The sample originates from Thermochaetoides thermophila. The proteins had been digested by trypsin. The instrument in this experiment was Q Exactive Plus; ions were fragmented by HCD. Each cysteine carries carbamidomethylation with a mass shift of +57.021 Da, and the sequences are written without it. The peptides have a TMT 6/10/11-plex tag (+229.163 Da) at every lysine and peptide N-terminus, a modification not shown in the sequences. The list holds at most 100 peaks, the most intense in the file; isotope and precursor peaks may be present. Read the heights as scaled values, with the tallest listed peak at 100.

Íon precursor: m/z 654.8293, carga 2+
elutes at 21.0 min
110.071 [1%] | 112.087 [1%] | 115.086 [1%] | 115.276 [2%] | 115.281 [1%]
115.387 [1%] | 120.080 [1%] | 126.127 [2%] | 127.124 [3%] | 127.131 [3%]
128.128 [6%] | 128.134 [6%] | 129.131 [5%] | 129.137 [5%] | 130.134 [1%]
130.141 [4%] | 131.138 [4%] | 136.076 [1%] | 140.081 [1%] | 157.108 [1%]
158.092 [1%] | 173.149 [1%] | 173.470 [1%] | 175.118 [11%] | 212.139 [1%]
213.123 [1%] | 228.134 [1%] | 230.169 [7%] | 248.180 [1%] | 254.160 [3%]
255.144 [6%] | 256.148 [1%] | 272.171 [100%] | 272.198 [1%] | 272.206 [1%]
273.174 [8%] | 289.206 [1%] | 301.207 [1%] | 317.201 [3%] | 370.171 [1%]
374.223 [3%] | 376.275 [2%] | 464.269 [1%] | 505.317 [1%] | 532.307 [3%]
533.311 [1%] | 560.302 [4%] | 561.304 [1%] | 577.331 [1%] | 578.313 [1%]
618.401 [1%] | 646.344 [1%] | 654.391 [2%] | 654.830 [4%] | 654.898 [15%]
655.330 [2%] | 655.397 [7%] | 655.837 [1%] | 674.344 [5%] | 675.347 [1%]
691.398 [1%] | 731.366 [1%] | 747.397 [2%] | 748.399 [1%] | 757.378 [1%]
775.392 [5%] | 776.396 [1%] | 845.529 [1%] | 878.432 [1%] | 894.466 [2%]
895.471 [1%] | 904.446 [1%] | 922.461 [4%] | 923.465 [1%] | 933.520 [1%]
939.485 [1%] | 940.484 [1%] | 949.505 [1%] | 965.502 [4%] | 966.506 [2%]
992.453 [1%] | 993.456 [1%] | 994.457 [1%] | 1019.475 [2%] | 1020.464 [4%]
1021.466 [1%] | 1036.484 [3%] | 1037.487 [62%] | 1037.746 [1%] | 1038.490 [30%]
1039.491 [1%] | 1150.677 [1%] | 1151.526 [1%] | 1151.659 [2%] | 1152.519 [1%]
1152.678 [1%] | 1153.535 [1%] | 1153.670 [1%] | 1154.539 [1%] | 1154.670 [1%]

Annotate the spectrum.
ion	m/z
Imm-R-NH3	112.087
Imm-F	120.080
tag reporter	126.127
tag reporter	127.124
tag reporter	127.131
tag reporter	128.128
tag reporter	128.134
tag reporter	129.131
tag reporter	129.137
tag reporter	130.134
tag reporter	130.141
tag reporter	131.138
y1-H2O	157.108
y1-NH3	158.092
y1	175.118
whole tag	230.169
y2-H2O	254.160
y2-NH3	255.144
y2-NH3+i	256.148
y2	272.171
y2+i	273.174
a1	289.206
b1	317.201
y3-NH3	370.171
b2	374.223
a3	532.307
a3+i	533.311
b3	560.302
b3+i	561.304
parent^2	654.830
parent^2+i	655.330
parent^2+2i	655.837
b4	674.344
b4+i	675.347
a5	747.397
a5+i	748.399
b5-H2O	757.378
b5	775.392
b5+i	776.396
a6	894.466
a6+i	895.471
b6-H2O	904.446
b6	922.461
b6+i	923.465
y8	992.453
b7-H2O	1019.475
b7-NH3	1020.464
b7-NH3+i	1021.466
b7	1037.487
b7+i	1038.490
b7+2i	1039.491

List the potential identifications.
SGWNTFDPR, near certain
Probable co-eluting peptide: AYNIIEK (2+), giving y1 376.275, b2 464.269, y2 505.317, b3 578.313, y3 618.401, b4 691.398, y5 845.529, b6 933.520